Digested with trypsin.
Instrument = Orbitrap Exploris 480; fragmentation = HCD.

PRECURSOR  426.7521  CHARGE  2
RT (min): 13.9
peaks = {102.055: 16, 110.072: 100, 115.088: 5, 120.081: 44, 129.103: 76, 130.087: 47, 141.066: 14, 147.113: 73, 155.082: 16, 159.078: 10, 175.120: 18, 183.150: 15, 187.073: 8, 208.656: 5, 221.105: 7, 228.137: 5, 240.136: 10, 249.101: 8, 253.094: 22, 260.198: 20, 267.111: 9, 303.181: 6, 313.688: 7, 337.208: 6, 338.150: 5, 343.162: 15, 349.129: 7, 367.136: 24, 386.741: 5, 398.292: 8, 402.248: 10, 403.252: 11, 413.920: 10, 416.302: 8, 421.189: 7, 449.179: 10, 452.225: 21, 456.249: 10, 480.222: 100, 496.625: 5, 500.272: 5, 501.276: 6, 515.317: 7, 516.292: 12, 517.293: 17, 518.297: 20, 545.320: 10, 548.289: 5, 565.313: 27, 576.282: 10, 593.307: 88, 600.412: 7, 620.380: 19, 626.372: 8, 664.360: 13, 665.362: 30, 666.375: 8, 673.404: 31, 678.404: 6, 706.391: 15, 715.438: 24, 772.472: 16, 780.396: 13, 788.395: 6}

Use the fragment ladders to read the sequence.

The 2+ precursor at m/z 426.7521 corresponds to a neutral mass of 851.490 Da.

Series: y; read from: C-terminus; start: water plus a proton (19.018):
y1 147.113: +128.095 = K
y2 260.198: +113.085 = L/I
y ion 600.412: +340.214 = a stretch of undetermined residues
y ion 715.438: +115.026 = D
The whole peptide (MH+) lies 137.06 above the last y ion, matching H

Start at 1.007 (a proton) and follow the b series from the N-terminus:
b2 253.094: +252.087 = a mass that would fit D + H
b3 367.136: +114.042 = N
b4 480.222: +113.086 = L/I
b5 593.307: +113.085 = L/I
b6 706.391: +113.084 = L/I
From the last b ion to the whole peptide (MH+, less water): 128.10 = K

Assigned peptide HDNLLIK, theoretical mass 851.487 Da. The mass differences alone cannot distinguish L from I.

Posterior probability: 0.99
Assignments:
| m/z | ion |
|---|---|
| 147.113 | y1 |
| 260.198 | y2 |
| 600.412 | y5 |
| 715.438 | y6 |
| 253.094 | b2 |
| 367.136 | b3 |
| 480.222 | b4 |
| 593.307 | b5 |
| 706.391 | b6 |
| 129.103 | y1-H2O |
| 130.087 | y1-NH3 |
| 349.129 | b3-H2O |
| 576.282 | b5-NH3 |
| 452.225 | a4 |
| 565.313 | a5 |
| 228.137 | NL internal |
| 343.162 | DNL internal |
| 456.249 | DNLL internal |
| 110.072 | imm H |